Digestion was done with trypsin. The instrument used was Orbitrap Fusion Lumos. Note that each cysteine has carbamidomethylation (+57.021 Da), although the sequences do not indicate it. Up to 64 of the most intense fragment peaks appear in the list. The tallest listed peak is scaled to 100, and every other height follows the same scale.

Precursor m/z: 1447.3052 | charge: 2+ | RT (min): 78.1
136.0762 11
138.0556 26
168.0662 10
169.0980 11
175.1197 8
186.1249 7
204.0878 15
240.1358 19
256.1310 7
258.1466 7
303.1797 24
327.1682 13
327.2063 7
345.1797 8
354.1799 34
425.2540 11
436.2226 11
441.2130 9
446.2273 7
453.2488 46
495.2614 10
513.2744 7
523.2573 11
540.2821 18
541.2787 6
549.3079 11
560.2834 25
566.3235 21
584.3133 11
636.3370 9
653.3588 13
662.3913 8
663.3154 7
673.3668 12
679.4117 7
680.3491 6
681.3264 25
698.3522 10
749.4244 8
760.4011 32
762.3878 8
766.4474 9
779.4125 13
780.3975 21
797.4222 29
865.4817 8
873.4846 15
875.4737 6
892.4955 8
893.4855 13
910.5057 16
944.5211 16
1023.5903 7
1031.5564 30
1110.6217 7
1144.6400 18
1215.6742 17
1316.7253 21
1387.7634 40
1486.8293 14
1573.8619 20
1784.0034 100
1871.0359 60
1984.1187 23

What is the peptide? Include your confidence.
SGLSPAANVLLSPLSVATALSALSLGAEQR
Assignment confidence: 99%
Other possibilities: nothing close

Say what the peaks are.
1784.00 = y18; 1871.04 = y19; 453.25 = internal PAANV; 1387.76 = y14; 354.18 = internal PAAN; 760.40 = y7; 1031.56 = y10; 797.42 = b9; 560.28 = y5; 681.33 = b8-NH3; 303.18 = y2; 1984.12 = y20; 780.40 = b9-NH3; 1316.73 = y13; 1573.86 = y16; 240.14 = b3-H2O; 1144.64 = y11; 1215.67 = y12; 944.52 = y9; 910.51 = b10; 873.48 = y8; 1486.83 = y15; 893.49 = b10-NH3; 327.17 = b4-H2O; 779.41 = b9-H2O; 673.37 = y6; 169.10 = internal PA; 584.31 = b7; 698.35 = b8; 495.26 = b6-H2O; 345.18 = b4; 175.12 = y1; 513.27 = b6; 256.13 = internal SPA; 258.15 = b3; 1023.59 = b11; 1110.62 = b12; 327.21 = internal NVL

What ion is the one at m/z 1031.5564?
m/z 1031.5564 = y10; the last 10 residues (SALSLGAEQR), charge 1+.

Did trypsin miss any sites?
Missed cleavages: none.

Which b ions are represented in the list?
b3, b4, b6, b7, b8, b9, b10, b11 and b12.

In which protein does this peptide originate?
Pigment epithelium-derived factor (SERPINF1, A0A6J2FNH8), residues 70 to 99.